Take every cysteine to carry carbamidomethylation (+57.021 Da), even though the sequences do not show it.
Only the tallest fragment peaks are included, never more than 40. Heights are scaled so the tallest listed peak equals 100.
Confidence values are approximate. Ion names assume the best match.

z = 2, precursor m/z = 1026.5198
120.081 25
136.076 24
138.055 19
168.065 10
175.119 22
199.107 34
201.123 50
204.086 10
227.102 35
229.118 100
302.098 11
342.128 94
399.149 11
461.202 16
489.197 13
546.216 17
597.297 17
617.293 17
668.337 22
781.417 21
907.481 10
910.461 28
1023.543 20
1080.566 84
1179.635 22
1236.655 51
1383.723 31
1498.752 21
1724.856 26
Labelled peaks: 175.12 (y1), 597.30 (y5), 668.34 (y6), 781.42 (y7), 910.46 (y8), 1023.54 (y9), 1080.57 (y10), 1179.64 (y11), 1236.66 (y12), 1383.72 (y13), 1498.75 (y14), 1724.86 (y16), 229.12 (b2), 201.12 (a2), 199.11 (int PE-CO), 227.10 (int PE), 342.13 (int PED), 489.20 (int PEDF), 546.22 (int PEDFG), 120.08 (immonium F), 136.08 (immonium Y)
Peptide matches:
- VEVPEDFGVGLEIASYTAR (99%)
Modifications: none
Calculated monoisotopic mass: 2051.0211 Da
Precursor error: +1.9 ppm
From protein: Cadherin-1 (Cdh1, Q9R0T4)
Position in protein: 497-515
Species: Rattus norvegicus

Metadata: The sample under study is from Rattus norvegicus. The study defines the protein composition of scent marks deposited by female rats and compares it with voided urine and clitoral gland extracts to identify the tissue origin of scent proteins. Samples come from Brown Norway and Wistar Han laboratory females and from wild-caught females, and were analysed by label-free quantitative proteomics. Conditions of this sample: method: nanoLC-MS/MS, data-dependent acquisition, label-free. The proteins underwent trypsin digestion.